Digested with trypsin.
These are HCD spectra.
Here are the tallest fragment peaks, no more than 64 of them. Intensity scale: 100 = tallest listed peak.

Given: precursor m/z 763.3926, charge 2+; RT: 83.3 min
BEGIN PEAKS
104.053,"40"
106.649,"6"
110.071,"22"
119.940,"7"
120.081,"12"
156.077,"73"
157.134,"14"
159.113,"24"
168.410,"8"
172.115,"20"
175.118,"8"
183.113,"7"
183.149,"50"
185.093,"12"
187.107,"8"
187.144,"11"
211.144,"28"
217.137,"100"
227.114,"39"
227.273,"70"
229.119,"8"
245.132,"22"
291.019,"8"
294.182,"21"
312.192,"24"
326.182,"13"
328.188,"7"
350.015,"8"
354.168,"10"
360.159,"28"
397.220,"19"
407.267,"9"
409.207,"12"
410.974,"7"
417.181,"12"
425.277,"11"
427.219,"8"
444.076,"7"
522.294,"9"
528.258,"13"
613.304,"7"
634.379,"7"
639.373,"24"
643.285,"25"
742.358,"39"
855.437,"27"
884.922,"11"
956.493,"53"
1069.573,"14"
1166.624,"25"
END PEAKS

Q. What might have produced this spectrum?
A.
  MLDPLTIVDMAVAH 0.99

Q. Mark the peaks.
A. y1 at 156.08 | y2 at 227.11 | y3 at 326.18 | y4 at 397.22 | y5 at 528.26 | y6 at 643.29 | y7 at 742.36 | y8 at 855.44 | y9 at 956.49 | y10 at 1069.57 | y11 at 1166.62 | b2 at 245.13 | b3 at 360.16 | a2 at 217.14 | internal PL-CO at 183.15 | internal PL at 211.14 | internal LD at 229.12 | internal PLT-H2O at 294.18 | internal PLT at 312.19 | internal IVD at 328.19 | internal VDMA at 417.18 | internal PLTI at 425.28 | internal DPLT at 427.22 | internal PLTIVD at 639.37 | imm. M at 104.05 | imm. H at 110.07

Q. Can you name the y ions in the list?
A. y1, y2, y3, y4, y5, y6, y7, y8, y9, y10 and y11.

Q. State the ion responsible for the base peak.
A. m/z 217.137, ion a2, the first 2 residues (ML), charge 1+, minus CO.